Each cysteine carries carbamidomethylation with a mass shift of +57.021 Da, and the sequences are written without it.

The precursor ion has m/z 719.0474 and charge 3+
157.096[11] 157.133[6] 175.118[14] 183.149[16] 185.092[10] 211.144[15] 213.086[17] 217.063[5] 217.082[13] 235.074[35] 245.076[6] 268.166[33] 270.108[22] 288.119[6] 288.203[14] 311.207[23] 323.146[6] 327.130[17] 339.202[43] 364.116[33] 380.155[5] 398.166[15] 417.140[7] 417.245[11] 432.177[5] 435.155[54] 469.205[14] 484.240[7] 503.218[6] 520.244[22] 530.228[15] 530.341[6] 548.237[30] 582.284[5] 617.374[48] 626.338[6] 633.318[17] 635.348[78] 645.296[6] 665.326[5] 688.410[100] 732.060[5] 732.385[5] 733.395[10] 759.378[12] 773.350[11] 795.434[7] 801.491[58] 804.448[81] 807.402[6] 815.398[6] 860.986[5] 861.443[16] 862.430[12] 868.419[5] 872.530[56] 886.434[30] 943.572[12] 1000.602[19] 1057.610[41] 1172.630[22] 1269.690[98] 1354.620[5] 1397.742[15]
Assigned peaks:
* 175.118 = y1 +R
* 288.203 = y2 +L
* 530.341 = y3 +K(gg)
* 617.374 = y4 +S
* 688.410 = y5 +A
* 801.491 = y6 +L
* 872.530 = y7 +A
* 943.572 = y8 +A
* 1000.602 = y9 +G
* 1057.610 = y10 +G
* 1172.630 = y11 +D
* 1269.690 = y12 +P
* 635.348 = y12^2+
* 1397.742 = y14 +GA
* 804.448 = y16^2+ +PL
* 860.986 = y17^2+ +L
* 235.074 = b2 +M(ox)S
* 364.116 = b3 +E
* 435.155 = b4 +A
* 548.237 = b5 +L
* 645.296 = b6 +P
* 815.398 = b8 +LG
* 886.434 = b9 +A
* 1354.620 = b15
* 626.338 = y12-H2O^2+
* 795.434 = y16-H2O^2+
* 217.063 = b2-H2O
* 417.140 = b4-H2O
* 484.240 = b5-CH4SO
* 530.228 = b5-H2O
* 868.419 = b9-H2O
* 520.244 = a5
* 183.149 = internal-LP-CO
* 185.092 = internal-PD-CO
* 211.144 = internal-LP
* 213.086 = internal-PD
* 217.082 = internal-SE
* 268.166 = internal-PLG
* 270.108 = internal-PDG
* 288.119 = internal-SEA
* 327.130 = internal-PDGG
* 339.202 = internal-PLGA
* 398.166 = internal-PDGGA
* 469.205 = internal-PDGGAA
Putative peptide: M(ox)SEALPLGAPDGGAALASK(gg)LR (0.99)
Molecular formula: C91H155N27O31S; Monoisotopic mass: 2154.1103 Da; Error: +4.7 ppm; Share of listed intensity explained: 86%; Bond coverage: 19 of 20; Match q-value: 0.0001; Taxon: Mus musculus; Neutral mass: 2154.120 Da; Residues whose order the peaks leave open: M1-S2

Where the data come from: Biological source: Mus musculus. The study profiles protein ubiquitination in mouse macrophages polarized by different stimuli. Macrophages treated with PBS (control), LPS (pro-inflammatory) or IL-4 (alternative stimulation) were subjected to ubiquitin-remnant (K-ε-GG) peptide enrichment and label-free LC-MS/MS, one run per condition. Conditions of this sample: material: macrophages; treatment: interleukin-4; extract: K-ε-GG ubiquitin remnant peptide enrichment. Proteins were cut into peptides with trypsin. The fragmentation method was HCD, and the measurements were made on Q Exactive.